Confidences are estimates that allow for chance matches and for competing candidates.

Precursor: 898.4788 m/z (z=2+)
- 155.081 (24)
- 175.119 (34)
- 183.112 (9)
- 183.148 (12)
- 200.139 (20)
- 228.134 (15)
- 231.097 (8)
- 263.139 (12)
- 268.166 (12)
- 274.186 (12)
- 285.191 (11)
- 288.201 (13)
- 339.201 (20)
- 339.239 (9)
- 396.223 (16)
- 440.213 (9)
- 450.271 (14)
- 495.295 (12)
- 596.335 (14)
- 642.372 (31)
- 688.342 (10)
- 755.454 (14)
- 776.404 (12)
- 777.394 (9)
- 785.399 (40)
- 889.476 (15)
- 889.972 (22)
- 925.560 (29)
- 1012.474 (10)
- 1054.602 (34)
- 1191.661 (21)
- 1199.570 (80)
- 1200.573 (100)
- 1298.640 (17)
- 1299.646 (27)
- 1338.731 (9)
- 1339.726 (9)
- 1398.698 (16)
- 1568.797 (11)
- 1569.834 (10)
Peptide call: QVTEFHEGILPWALR, almost certain, 99%
Chemical formula: C84H126N22O22
Intensity explained: 37%
Bond coverage: 9 of 14
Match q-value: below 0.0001
Protein match: Cobaltochelatase subunit CobS (SPO2853, Q5LPJ5)
Location: 119-133
Organism: Ruegeria pomeroyi
Neutral mass: 1794.943 Da
Stretches of unproven order: Q1-V2, T3-E4, G8-I9, P11-A13
Assignments: 175.119 [y1], 200.139 [a2], 228.134 [b2], 288.201 [y2], 440.213 [b4-H2O], 596.335 [y10^2], 642.372 [y5], 755.454 [y6], 776.404 [y13-NH3^2], 889.476 [parent-H2O^2], 889.972 [parent-NH3^2], 925.560 [y8], 1054.602 [y9], 1191.661 [y10], 1338.731 [y11], 1339.726 [y11 13C]
Likely interfering peptide: GPLQVVPNPDEVMEIR (2+, m/z 896.97): 155.081 [b2], 268.166 [b3], 396.223 [b4], 495.295 [b5], 1199.570 [y10], 1298.640 [y11]

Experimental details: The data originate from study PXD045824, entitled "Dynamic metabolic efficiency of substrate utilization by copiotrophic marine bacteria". Species in the dataset: Alteromonas macleodii and Ruegeria pomeroyi DSS-3. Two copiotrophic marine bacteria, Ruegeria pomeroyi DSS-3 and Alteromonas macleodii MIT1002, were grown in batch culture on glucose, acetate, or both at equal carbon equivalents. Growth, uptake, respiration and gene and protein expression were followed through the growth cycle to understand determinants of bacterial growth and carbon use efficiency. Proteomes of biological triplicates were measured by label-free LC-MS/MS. Proteins were proteolysed with trypsin. Recorded on Orbitrap Fusion.